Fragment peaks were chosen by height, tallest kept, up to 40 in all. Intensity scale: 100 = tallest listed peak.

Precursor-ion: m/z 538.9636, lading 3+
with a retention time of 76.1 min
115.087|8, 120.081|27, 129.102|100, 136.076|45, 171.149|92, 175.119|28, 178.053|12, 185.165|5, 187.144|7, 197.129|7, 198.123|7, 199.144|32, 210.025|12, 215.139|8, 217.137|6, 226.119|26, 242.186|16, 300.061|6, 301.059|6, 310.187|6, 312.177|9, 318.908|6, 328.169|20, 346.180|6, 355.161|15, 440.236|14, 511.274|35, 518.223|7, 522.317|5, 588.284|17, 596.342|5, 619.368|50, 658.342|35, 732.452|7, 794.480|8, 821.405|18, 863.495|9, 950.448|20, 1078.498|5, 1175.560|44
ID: VVLKPQEYFAQHR
Match probability: 0.99
PTMs: none; Molecular formula: C75H115N21O19; Monoisotopic mass: 1613.8678 Da; Error: +0.7 ppm; Matched intensity: 63%; Cleavages seen: 10 of 12; Protein: Uncharacterized protein (LtaPh_2101100, A0A640KF63); Protein positions: 24-36; Protein's organism: Leishmania tarentolae; Neutral mass: 1613.869 Da
Interpreted peaks: {"a(2)": 171.149, "imm(Y)": 136.076, "y(9)": 1175.560, "y(5)": 658.342, "y(4)": 511.274, "b(2)": 199.144, "y(1)": 175.119, "imm(F)": 120.081, "internal PQ": 226.119, "y(7)": 950.448, "y(6)": 821.405, "y(9)++": 588.284, "internal LK": 242.186, "internal PQE": 355.161, "y(3)": 440.236, "y(2)": 312.177, "b(7)": 794.480, "internal PQ-CO": 198.123, "internal PQEY": 518.223, "y(8)": 1078.498}

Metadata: Organisms in this study: Leishmania tarentolae and Trypanosoma cruzi cruzi. Digestion of the proteins employed trypsin. Recorded with HCD fragmentation (instrument: Q Exactive).